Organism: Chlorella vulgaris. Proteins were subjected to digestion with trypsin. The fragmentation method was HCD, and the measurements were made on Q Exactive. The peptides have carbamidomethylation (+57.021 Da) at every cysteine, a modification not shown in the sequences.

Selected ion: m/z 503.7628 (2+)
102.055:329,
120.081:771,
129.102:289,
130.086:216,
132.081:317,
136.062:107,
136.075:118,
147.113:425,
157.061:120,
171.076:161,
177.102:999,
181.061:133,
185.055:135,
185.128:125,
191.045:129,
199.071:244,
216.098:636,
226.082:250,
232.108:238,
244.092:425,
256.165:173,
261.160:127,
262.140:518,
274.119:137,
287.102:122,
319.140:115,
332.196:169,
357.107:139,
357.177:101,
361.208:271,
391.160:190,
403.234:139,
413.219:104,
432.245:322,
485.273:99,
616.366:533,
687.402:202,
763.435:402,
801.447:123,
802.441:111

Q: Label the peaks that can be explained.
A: immonium E at 102.06 | immonium F at 120.08 | y1-H2O at 129.10 | y1-NH3 at 130.09 | y1 at 147.11 | int(LA) at 185.13 | a2 at 216.10 | b2-H2O at 226.08 | b2 at 244.09 | int(LAA) at 256.17 | int(FL) at 261.16 | y2 at 262.14 | int(FLA) at 332.20 | int(AAVD) at 357.18 | y3 at 361.21 | b3 at 391.16 | int(FLAA) at 403.23 | y4 at 432.25 | y5-H2O at 485.27 | y6 at 616.37 | y7 at 763.44

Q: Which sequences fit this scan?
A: NEFLAAVDK [0.99]

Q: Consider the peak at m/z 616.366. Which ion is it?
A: Ion y6 is the peak at m/z 616.366: the last 6 residues (LAAVDK), charge 1+.